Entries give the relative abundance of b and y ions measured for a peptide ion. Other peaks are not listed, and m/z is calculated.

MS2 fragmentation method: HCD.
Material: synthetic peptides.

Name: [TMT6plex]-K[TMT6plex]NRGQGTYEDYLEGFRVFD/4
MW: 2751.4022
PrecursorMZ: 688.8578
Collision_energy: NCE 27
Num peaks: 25
134.045 65 y(1)
281.113 87 y(2)
455.266 43 b(8)^3
491.753 43 y(8)^2
498.281 130 b(9)^3
536.283 130 y(4)
536.623 977 b(10)^3
590.977 999 b(11)^3
600.864 43 b(7)^2
628.672 478 b(12)^3
671.686 478 b(13)^3
682.396 65 b(8)^2
683.351 152 y(5)
690.693 109 b(14)^3
740.373 760 y(6)
746.917 109 b(9)^2
791.750 109 b(16)^3
804.431 825 b(10)^2
824.773 174 b(17)^3
869.415 890 y(7)
873.796 65 b(18)^3
885.962 934 b(11)^2
942.504 239 b(12)^2
982.499 195 y(8)
1145.563 43 y(9)

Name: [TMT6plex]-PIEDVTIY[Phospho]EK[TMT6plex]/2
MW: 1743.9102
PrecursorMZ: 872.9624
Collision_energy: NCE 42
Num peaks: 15
327.223 70 b(1)
376.276 849 y(1)
440.307 340 b(2)
505.318 210 y(2)
569.350 260 b(3)
684.377 999 b(4)
748.348 180 y(3)
783.445 200 b(5)
861.432 70 y(4)
884.493 200 b(6)
962.480 90 y(5)
997.577 50 b(7)
1061.548 40 y(6)
1176.575 30 y(7)
1369.649 10 b(9)

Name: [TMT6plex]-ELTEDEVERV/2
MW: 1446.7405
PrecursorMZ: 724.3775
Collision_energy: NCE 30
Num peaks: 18
118.086 20 y(1)
274.187 380 y(2)
359.213 509 b(1)
403.230 100 y(3)
472.297 270 b(2)
502.298 350 y(4)
573.345 170 b(3)
631.341 979 y(5)
665.838 669 b(9)^2
702.387 450 b(4)
746.368 220 y(6)
817.414 999 b(5)
875.411 80 y(7)
946.457 559 b(6)
976.458 170 y(8)
1045.525 200 b(7)
1089.542 240 y(9)
1174.568 190 b(8)

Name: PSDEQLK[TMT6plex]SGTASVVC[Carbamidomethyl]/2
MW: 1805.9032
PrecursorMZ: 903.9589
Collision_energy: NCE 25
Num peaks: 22
179.048 337 y(1)
278.117 565 y(2)
300.119 87 b(3)
377.185 98 y(3)
429.162 87 b(4)
464.217 87 y(4)
514.285 54 b(7)^2
535.254 65 y(5)
557.220 119 b(5)
557.801 54 b(8)^2
586.311 43 b(9)^2
636.835 119 b(10)^2
670.304 109 b(6)
672.354 315 b(11)^2
715.870 380 b(12)^2
765.404 652 b(13)^2
814.938 999 b(14)^2
1027.562 228 b(7)
1114.594 98 b(8)
1137.614 98 y(9)
1272.663 87 b(10)
1529.801 54 b(13)